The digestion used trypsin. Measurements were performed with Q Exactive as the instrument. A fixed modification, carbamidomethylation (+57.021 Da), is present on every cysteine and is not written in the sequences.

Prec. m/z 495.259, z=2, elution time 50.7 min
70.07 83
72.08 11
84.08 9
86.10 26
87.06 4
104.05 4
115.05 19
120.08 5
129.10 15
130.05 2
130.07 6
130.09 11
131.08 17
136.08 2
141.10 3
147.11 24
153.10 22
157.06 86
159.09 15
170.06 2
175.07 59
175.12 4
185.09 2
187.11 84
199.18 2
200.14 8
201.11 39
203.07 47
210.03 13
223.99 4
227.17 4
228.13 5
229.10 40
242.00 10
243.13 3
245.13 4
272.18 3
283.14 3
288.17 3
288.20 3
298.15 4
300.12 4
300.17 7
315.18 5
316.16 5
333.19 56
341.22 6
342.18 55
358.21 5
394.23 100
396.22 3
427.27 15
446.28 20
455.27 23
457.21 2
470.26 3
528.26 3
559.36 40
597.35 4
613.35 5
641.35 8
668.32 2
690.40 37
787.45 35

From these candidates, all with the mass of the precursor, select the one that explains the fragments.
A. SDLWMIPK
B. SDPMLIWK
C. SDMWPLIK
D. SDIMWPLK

Answer: B
How many b and y ions does each candidate match? 4 for A, 9 for B, 4 for C and 4 for D.

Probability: 99%
Assigned peaks:
394.23 y(6)++
70.07 immonium P
175.07 a(2)
333.19 y(2)
342.18 internal PML
203.07 b(2)
229.10 internal PM
559.36 y(4)
201.11 internal PM-CO
690.40 y(5)
787.45 y(6)
86.10 immonium L/I
147.11 y(1)
455.27 internal PMLI
446.28 y(3)
129.10 y(1)-H2O
159.09 immonium W
130.09 y(1)-NH3
84.08 immonium K-NH3
641.35 internal PMLIW
300.17 internal IW
358.21 internal MLI
316.16 y(2)-NH3
315.18 y(2)-H2O
227.17 internal LI
245.13 internal ML
104.05 immonium M
300.12 b(3)
272.18 internal IW-CO
199.18 internal LI-CO
457.21 internal DPML